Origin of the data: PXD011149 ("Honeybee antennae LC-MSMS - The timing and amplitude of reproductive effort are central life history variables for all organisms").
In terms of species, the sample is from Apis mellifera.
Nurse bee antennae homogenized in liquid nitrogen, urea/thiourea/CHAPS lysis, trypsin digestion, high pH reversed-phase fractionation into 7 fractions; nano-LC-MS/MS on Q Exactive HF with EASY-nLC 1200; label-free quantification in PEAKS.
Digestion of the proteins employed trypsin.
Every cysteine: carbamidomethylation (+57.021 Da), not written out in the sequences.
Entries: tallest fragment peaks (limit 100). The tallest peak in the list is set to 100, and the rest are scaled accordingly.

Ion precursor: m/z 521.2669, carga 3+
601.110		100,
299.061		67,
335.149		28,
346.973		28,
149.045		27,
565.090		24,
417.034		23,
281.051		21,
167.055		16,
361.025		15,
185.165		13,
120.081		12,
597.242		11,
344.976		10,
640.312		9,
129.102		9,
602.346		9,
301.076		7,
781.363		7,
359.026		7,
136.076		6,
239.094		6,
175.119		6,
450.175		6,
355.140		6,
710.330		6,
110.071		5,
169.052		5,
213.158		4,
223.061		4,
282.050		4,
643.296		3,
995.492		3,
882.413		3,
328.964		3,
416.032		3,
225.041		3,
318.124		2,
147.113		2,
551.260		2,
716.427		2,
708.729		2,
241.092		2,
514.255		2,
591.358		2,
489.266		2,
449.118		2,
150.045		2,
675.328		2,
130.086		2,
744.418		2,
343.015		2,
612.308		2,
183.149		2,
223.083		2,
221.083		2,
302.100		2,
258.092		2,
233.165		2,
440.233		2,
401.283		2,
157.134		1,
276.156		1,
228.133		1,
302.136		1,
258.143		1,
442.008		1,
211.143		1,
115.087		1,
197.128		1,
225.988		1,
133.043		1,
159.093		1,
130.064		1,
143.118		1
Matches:
- VIPPCLTAIFDCR [near certain, 99%]
Modifications: only the fixed ones
Molecular formula: C69H112N18O19S2
Cleavages seen: 9 of 12
From protein: N-acyl-aliphatic-L-amino acid amidohydrolase (408969, A0A7M7TEU7)
Observed mass: 1560.779 Da
Interpreted peaks: 120.081: imm(F), 133.043: imm(C(cam)), 175.119: y_1, 185.165: a_2, 213.158: b_2, 318.124: y_2-NH3, 335.149: y_2, 450.175: y_3, 597.242: y_4, 675.328: y_11^2, 710.330: y_5, 781.363: y_6, 882.413: y_7, 995.492: y_8